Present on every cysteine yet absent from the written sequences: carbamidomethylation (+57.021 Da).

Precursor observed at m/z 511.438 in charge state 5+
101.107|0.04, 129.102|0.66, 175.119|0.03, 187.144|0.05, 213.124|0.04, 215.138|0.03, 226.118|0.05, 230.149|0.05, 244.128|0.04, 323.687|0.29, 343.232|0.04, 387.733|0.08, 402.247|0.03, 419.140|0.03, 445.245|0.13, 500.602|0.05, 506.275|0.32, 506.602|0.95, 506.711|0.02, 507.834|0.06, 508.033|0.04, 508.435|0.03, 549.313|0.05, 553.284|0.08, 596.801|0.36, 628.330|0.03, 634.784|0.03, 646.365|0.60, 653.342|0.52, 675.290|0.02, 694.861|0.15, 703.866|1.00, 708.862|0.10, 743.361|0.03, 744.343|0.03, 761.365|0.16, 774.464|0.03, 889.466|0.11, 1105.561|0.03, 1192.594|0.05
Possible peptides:
1. EVVCSGALEEDTASSSEDVQTALR (60%)
Peak assignments:
175.119 → y1
553.284 → y10^2
596.801 → y11^2
1105.561 → y10
1192.594 → y11

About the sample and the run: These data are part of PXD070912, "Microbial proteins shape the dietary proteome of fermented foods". The sample: material: tempeh; extract: SDS lysate, S-Trap tryptic peptides. The proteins underwent trypsin digestion. Acquisition: HCD on Orbitrap Exploris 480.